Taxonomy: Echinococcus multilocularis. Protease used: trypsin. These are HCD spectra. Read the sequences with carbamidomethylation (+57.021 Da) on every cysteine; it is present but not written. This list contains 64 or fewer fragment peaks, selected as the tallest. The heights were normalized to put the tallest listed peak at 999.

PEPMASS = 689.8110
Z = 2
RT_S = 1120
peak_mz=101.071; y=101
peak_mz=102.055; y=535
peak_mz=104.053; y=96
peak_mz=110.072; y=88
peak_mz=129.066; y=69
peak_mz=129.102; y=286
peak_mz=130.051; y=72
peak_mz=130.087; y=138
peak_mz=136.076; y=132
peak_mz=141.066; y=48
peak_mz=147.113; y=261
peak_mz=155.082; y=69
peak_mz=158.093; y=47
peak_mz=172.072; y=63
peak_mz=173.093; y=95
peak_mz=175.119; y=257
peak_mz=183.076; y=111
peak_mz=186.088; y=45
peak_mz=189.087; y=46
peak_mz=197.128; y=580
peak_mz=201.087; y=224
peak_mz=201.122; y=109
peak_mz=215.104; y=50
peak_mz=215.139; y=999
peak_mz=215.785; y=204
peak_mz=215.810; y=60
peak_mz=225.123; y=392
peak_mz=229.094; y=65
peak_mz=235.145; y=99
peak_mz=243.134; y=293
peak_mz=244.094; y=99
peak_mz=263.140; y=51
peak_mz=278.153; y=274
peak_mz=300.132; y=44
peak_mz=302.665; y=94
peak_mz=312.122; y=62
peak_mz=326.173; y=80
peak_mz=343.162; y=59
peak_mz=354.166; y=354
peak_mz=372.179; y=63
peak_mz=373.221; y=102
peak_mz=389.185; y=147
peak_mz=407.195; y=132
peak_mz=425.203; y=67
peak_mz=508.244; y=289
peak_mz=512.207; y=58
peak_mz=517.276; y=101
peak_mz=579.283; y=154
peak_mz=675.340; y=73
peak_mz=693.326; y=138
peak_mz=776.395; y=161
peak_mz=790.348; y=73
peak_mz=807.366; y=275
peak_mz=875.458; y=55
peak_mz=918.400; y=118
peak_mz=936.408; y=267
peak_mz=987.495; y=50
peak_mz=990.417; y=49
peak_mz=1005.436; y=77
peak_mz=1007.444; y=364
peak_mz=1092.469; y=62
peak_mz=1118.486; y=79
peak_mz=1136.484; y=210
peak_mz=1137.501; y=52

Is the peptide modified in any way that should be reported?
No modification to report.

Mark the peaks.
y1 at 147.113 | y2 at 278.153 | y3 at 407.195 | y4 at 508.244 | y5 at 579.283 | y6 at 693.326 | y7 at 807.366 | y8 at 936.408 | y9 at 1007.444 | y10 at 1136.484 | b2 at 243.134 | b3 at 372.179 | y1-H2O at 129.102 | y1-NH3 at 130.087 | y3-H2O at 389.185 | y7-NH3 at 790.348 | y8-H2O at 918.400 | y9-NH3 at 990.417 | y10-H2O at 1118.486 | b2-H2O at 225.123 | b3-H2O at 354.166 | b4-H2O at 425.203 | a1 at 102.055 | a2 at 215.139 | AT-H2O internal at 155.082 | NA-CO internal at 158.093 | AT internal at 173.093 | EA-H2O internal at 183.076 | NA internal at 186.088 | EA internal at 201.087 | NN internal at 229.094 | EN internal at 244.094 | NNA internal at 300.132 | Imm-M at 104.053

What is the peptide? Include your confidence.
ELEAENNATEMK (0.99)

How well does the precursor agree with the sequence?
Computed m/z 689.8114, giving -0.6 ppm error.